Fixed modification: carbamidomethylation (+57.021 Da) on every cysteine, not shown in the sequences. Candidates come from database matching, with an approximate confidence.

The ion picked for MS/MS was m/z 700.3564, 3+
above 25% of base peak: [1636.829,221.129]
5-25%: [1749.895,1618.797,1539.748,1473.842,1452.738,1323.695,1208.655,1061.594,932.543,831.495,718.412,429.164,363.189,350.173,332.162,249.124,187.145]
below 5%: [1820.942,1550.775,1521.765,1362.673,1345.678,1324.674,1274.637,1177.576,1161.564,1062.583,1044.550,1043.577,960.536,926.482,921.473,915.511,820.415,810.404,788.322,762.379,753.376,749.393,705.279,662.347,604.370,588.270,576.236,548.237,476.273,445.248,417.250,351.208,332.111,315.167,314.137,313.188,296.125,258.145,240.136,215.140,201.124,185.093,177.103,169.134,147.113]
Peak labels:
mz,ion
147.11,y1
363.19,y3
476.27,y4
604.37,y5
718.41,y6
831.50,y7
932.54,y8
1061.59,y9
1208.66,y10
1323.70,y11
662.35,y11²⁺
1452.74,y12
1539.75,y13
1636.83,y14
1749.90,y15
249.12,b2
350.17,b3
258.15,y2-H2O
915.51,y8-NH3
1043.58,y9-H2O
1044.55,y9-NH3
1521.77,y13-H2O
1618.80,y14-H2O
810.40,y14-NH3²⁺
332.16,b3-H2O
445.25,b4-H2O
221.13,a2
185.09,internal PS
187.15,internal TL-CO
201.12,internal LS
215.14,internal TL
296.13,internal PSE-H2O
314.14,internal PSE
332.11,internal SED
429.16,internal PSED
576.24,internal PSEDF
705.28,internal PSEDFE
Proposed peptide: TFTLPSEDFETLNKLSEK
Estimated confidence: confident, 99%
Also possible: none close
Formula: C94H147N21O33
Monoisotopic mass: 2098.0470 Da
Backbone bonds with an ion: 15 of 17
Taxon: Candida albicans
Observed mass: 2098.047 Da

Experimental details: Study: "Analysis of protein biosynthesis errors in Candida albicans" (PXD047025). Derived from Candida albicans. Glass-bead lysis, then 12% SDS-PAGE with 8 gel fractions per lane and in-gel tryptic digestion. C18 nanoLC with a 92 min gradient on a Q Exactive, DDA top-10 HCD. Reinjections used exclusion lists of the most abundant peptides. Recorded for this sample: strain: T0; genotype: wild type; material: cells; medium: YPD; time: exponential phase (OD 1.0-1.5). The peptides result from digestion with trypsin. Data were collected on Q Exactive.